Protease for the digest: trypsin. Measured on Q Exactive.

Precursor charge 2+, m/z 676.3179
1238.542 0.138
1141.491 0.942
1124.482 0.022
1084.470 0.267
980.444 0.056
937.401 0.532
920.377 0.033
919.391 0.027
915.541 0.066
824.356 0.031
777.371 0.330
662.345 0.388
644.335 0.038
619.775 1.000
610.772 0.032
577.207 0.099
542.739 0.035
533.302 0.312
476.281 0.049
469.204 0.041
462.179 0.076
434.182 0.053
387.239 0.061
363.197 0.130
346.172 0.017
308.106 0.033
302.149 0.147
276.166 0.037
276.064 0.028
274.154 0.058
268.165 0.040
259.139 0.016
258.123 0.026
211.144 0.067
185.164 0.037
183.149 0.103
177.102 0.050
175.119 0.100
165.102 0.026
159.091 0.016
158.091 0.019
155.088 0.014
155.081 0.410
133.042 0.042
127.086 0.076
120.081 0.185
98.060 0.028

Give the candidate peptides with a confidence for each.
IPGFC[Carbamidomethyl]DEGLSTR, 0.99

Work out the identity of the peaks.
immonium F 120.081 | internal PG-CO 127.086 | immonium C(cam) 133.042 | internal PG 155.081 | y1-NH3 158.091 | y1 175.119 | a2 183.149 | b2 211.144 | y2-NH3 259.139 | b3 268.165 | internal C[Carbamidomethyl]D 276.064 | y2 276.166 | internal PGF 302.149 | internal FC[Carbamidomethyl] 308.106 | y3-NH3 346.172 | y3 363.197 | internal PGFC[Carbamidomethyl] 462.179 | y8²⁺ 469.204 | y4 476.281 | y5 533.302 | y9²⁺ 542.739 | internal PGFC[Carbamidomethyl]D 577.207 | y11-H2O²⁺ 610.772 | y11²⁺ 619.775 | y6-H2O 644.335 | y6 662.345 | y7 777.371 | y8-H2O 919.391 | y8-NH3 920.377 | y8 937.401 | y9 1084.470 | y10 1141.491 | y11 1238.542

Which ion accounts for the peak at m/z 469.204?
m/z 469.204 is due to y8²⁺, that is, the last 8 residues (CDEGLSTR), charge 2+.